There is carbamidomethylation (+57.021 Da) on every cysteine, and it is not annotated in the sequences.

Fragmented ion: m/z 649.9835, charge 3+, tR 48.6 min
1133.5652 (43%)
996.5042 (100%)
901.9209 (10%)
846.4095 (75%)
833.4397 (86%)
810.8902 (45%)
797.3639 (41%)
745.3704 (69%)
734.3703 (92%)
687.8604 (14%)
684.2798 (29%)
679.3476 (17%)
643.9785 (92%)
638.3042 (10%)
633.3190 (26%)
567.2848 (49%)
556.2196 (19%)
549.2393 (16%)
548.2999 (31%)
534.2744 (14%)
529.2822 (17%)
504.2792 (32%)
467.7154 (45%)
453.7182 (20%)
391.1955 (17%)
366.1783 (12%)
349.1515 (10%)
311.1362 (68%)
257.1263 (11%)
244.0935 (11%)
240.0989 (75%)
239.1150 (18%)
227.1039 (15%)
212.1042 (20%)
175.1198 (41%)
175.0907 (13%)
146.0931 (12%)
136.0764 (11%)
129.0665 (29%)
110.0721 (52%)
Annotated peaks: 175.1198 y1, 391.1955 y3, 504.2792 y4, 633.3190 y5, 734.3703 y6, 833.4397 y7, 996.5042 y8, 1133.5652 y9, 567.2848 y9^2, 687.8604 y11^2, 745.3704 y12^2, 810.8902 y13^2, 846.4095 y14^2, 257.1263 b2, 679.3476 y11-NH3^2, 901.9209 y15-NH3^2, 239.1150 b2-H2O, 240.0989 b2-NH3, 311.1362 b3-NH3, 556.2196 b5-H2O, 684.2798 b6-H2O, 797.3639 b7-H2O, 467.7154 b8-H2O^2, 643.9785 prec-H2O^3, 244.0935 int DQ, 110.0721 Imm-H, 136.0764 Imm-Y
ID: QQAMDQLHYVTELTDR - 99%
PTMs: none
Chemical formula: C82H130N24O29S
Calculated mass: 1946.9156 Da
Matched intensity: 84%
Bond coverage: 12 of 15
Source protein: Guanylate-binding protein 2 (GBP2, P32456)
Protein's organism: Homo sapiens
Measured neutral mass: 1946.929 Da
Order not shown by the fragments: Q6-L7, T14-D15

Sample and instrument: Species sampled: Homo sapiens. Fragmentation mode: HCD.